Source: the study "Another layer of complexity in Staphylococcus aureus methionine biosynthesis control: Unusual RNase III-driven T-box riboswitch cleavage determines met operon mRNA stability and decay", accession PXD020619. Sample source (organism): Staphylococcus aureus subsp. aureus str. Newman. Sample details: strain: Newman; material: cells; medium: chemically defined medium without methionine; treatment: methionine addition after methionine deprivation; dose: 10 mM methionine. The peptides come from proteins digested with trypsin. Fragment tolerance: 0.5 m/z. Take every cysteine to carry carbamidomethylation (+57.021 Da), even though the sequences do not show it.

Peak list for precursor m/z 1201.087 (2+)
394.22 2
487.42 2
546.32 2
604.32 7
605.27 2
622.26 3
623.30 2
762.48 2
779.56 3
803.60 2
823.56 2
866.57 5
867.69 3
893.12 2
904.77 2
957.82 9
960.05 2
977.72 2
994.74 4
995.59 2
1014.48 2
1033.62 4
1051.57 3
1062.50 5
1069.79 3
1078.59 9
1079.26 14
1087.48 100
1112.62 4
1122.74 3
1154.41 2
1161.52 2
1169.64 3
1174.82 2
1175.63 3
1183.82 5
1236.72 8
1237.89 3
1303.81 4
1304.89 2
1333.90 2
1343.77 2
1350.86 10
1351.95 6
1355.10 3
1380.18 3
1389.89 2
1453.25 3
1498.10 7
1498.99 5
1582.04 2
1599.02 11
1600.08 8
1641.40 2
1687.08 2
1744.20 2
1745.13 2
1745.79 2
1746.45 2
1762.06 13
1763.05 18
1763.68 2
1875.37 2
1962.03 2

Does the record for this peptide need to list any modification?
Nope.

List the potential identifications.
1) EVPNSIYTFNNQQSYENLIK, 99%

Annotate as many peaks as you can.
487.42	y(4)
779.56	y(6) +YE
866.57	y(7) +S
994.74	y(8) +Q
1122.74	y(9) +Q
1236.72	y(10) +N
1350.86	y(11) +N
1498.10	y(12) +F
1599.02	y(13) +T
1762.06	y(14) +Y
1087.48	y(18)^2
803.60	b(7)
1051.57	b(9) +TF
1582.04	y(13)-17
1744.20	y(14)-18
1033.62	b(9)-18
1389.89	b(12)-18
867.69	y(7)+i
995.59	y(8)+i
1237.89	y(10)+i
1351.95	y(11)+i
1498.99	y(12)+i
1600.08	y(13)+i

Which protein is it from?
Uncharacterized protein (NWMN_2036, A0A0H3K9T3), residues 78 to 97.

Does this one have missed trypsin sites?
None.